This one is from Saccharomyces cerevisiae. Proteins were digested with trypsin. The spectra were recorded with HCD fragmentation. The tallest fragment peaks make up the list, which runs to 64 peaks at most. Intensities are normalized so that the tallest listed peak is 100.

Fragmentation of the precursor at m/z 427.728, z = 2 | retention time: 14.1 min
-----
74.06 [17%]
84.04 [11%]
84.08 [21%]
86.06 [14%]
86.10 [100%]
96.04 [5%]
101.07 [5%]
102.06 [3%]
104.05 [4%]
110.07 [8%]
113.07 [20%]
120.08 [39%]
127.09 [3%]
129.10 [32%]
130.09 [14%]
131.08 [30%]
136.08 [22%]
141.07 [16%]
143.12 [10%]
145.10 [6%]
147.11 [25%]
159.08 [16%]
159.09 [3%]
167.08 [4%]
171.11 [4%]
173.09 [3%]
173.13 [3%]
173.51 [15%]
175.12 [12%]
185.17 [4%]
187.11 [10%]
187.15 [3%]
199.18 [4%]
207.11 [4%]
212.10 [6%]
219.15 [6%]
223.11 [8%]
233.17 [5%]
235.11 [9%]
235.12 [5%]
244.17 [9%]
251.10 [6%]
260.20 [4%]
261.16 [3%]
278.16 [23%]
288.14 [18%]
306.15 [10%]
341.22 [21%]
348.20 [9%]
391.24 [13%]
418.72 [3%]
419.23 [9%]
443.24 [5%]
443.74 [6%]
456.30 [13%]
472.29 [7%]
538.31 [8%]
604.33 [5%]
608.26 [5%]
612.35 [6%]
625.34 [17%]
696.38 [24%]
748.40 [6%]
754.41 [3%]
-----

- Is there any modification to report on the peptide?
  No reportable modification.

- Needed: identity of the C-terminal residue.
  The residue is lysine (K).

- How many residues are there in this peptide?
  Length: 8 residues.

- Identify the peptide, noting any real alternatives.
  GTASFLMK
Reliability: almost certain, 99%

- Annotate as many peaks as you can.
  147.11 = y1, 278.16 = y2, 391.24 = y3, 538.31 = y4, 625.34 = y5, 696.38 = y6, 159.08 = b2, 129.10 = y1-H2O, 130.09 = y1-NH3, 141.07 = b2-H2O, 212.10 = b3-H2O, 131.08 = a2, 418.72 = precursor-H2O++, 145.10 = int TA-CO, 173.09 = int TA, 207.11 = int SF-CO, 233.17 = int FL-CO, 235.11 = int SF, 261.16 = int FL, 288.14 = int ASF-H2O, 306.15 = int ASF, 348.20 = int SFL, 419.23 = int ASFL, 74.06 = imm. T, 84.08 = imm. K-NH3, 86.10 = imm. L/I, 104.05 = imm. M, 120.08 = imm. F

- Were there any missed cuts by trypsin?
  None present.

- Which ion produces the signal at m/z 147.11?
  m/z 147.11 is identified as y1, representing the last residue (K), charge 1+.